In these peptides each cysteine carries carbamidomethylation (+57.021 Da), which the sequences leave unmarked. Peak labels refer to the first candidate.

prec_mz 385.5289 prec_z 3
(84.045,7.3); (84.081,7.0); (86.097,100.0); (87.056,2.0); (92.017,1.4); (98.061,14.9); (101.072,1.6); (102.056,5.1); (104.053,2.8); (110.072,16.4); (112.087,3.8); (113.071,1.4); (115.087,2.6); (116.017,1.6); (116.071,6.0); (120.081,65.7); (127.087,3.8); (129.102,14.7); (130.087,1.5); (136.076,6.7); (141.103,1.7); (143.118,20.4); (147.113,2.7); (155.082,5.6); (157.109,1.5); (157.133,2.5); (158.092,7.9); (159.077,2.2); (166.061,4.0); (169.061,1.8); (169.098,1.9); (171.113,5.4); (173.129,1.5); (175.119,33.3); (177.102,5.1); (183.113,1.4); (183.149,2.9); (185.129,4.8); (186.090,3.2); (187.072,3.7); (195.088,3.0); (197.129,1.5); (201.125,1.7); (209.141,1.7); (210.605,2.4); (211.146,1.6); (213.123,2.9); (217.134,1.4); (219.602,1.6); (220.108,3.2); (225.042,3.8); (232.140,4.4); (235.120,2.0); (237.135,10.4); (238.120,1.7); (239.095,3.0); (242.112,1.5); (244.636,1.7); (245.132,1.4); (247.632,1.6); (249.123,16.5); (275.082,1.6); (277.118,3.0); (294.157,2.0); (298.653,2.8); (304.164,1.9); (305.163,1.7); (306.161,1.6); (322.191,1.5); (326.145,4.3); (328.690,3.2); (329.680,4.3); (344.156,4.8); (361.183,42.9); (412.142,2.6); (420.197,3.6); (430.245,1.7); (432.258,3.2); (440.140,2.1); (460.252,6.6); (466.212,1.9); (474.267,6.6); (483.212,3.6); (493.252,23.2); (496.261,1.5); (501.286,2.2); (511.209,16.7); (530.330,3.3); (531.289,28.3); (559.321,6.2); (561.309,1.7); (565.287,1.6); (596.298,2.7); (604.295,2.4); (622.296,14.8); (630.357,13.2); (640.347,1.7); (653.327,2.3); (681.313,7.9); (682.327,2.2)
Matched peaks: 175.12 = y1, 304.16 = y2, 361.18 = y3, 474.27 = y4, 531.29 = y5, 237.14 = b2, 294.16 = b3, 511.21 = b5, 681.31 = b7, 157.11 = y1-H2O, 158.09 = y1-NH3, 344.16 = y3-NH3, 209.14 = a2, 483.21 = a5, 143.12 = int(GL-CO), 159.08 = int(GE-CO), 169.06 = int(GE-H2O), 171.11 = int(GL), 187.07 = int(GE), 195.09 = int(HG), 275.08 = int(GCG), 412.14 = int(HGCG), 84.05 = imm. E-H2O, 86.10 = imm. L/I, 102.06 = imm. E, 110.07 = imm. H, 112.09 = imm. R-NH3
Candidate: VHGCGLGIGER [almost certain]
Mods: only the fixed ones | Molecular formula: C47H79N17O15S | Monoisotopic mass: 1153.5662 Da | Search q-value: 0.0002 | Species: Myxococcus xanthus | Measured neutral mass: 1153.565 Da | Stretches of unproven order: V1-H2, C4-G5

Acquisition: The biological source of the sample is Myxococcus xanthus DK 1622. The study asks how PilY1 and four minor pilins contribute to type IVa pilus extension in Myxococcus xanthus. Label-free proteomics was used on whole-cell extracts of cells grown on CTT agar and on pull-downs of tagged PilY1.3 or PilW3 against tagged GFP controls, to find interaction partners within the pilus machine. Experimental condition: strain: DK1622 derivative. Digestion was done with trypsin. Acquired on Q Exactive.